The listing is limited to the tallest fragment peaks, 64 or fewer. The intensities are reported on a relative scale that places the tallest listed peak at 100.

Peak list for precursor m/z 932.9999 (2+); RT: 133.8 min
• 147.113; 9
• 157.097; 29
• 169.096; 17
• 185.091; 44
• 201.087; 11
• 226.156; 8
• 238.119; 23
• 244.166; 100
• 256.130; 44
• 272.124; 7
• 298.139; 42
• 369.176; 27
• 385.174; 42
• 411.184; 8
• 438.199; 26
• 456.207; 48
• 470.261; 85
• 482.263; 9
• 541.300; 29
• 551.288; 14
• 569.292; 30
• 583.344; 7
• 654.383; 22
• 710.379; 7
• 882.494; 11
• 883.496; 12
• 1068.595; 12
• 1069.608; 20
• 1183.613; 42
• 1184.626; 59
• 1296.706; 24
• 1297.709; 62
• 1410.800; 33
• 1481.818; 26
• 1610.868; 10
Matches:
- SPAEALLDSVLDALPEPK | 99%
Chemical formula: C83H137N19O29 | Calculated monoisotopic mass: 1863.9830 Da | Error: +1.2 ppm | Backbone bonds with an ion: 13 of 17 | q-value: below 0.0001 | Stretches of unproven order: S1-P2, S9-V10, L11-D12, P15-E16
Matched peaks:
* 147.113 = y(1)+
* 244.166 = y(2)+
* 470.261 = y(4)+
* 583.344 = y(5)+
* 654.383 = y(6)+
* 882.494 = y(8)+
* 1068.595 = y(10)+
* 1183.613 = y(11)+
* 1296.706 = y(12)+
* 185.091 = b(2)+
* 256.130 = b(3)+
* 385.174 = b(4)+
* 456.207 = b(5)+
* 569.292 = b(6)+
* 226.156 = y(2)-H2O+
* 238.119 = b(3)-H2O+
* 438.199 = b(5)-H2O+
* 551.288 = b(6)-H2O+
* 157.097 = a(2)+
* 541.300 = a(6)+
* 169.096 = internal PA
* 201.087 = internal AE
* 272.124 = internal AEA
* 298.139 = internal PAE
* 369.176 = internal PAEA
* 482.263 = internal PAEAL
* 1184.626 = y(11)+ 13C

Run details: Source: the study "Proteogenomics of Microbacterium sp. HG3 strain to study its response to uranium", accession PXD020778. Sample origin: Microbacterium sp. Sample conditions: strain: HG3. The sample was digested using trypsin. Mass spectrometer: Q Exactive HF.